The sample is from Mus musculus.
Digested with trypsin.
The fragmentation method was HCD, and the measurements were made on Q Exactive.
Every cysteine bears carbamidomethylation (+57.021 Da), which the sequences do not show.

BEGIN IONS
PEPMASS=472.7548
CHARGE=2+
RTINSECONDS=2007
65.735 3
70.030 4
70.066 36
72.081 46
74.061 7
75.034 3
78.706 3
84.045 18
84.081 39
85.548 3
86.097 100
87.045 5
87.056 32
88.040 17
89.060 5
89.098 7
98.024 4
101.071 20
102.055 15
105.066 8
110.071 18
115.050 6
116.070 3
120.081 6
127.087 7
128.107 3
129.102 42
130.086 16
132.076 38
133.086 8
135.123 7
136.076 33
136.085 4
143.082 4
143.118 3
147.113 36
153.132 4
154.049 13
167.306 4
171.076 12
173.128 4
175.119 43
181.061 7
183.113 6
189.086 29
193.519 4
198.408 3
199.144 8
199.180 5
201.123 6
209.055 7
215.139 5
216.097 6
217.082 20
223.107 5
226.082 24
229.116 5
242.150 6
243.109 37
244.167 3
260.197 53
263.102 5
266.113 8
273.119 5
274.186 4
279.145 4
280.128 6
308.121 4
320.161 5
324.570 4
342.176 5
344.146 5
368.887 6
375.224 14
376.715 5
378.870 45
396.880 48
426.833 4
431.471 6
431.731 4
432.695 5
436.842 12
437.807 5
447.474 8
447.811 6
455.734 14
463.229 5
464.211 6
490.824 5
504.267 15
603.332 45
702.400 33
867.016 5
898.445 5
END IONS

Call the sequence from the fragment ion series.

Given a precursor m/z of 472.7548 and a charge of 2+, the neutral mass equals 943.495 Da.

y series from the C-terminal end, starting value H2O + H+ (19.018):
y1 147.113: +128.095 = K
y2 260.197: +113.084 = L/I
y3 375.224: +115.027 = D
y4 504.267: +129.043 = E
y5 603.332: +99.065 = V
y6 702.400: +99.068 = V
Difference between MH+ and the last y ion: 242.10 = possibly N + Q

The b ladder begins at 1.007 (a proton) and is read from the N-terminus:
b2 243.109: +242.102 = possibly N + Q
b3 342.176: +99.067 = V

Combined: [242.102 Da]VVEDLK. These steps give only the mass of each gap. L stands for leucine or isoleucine, which have the same mass.

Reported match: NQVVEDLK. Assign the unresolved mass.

Gap 242.102 -> NQ (242.102)
The peptide's calculated mass is 943.497 Da.

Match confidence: firm
Matched peaks:
* 147.113 = y_1
* 260.197 = y_2
* 375.224 = y_3
* 504.267 = y_4
* 603.332 = y_5
* 702.400 = y_6
* 243.109 = b_2
* 342.176 = b_3
* 129.102 = y_1-H2O
* 130.086 = y_1-NH3
* 226.082 = b_2-NH3
* 87.056 = a_1
* 344.146 = int VED
* 72.081 = imm V
* 84.045 = imm E-H2O
* 84.081 = imm K-NH3
* 86.097 = imm L/I
* 88.040 = imm D
* 101.071 = imm Q
* 102.055 = imm E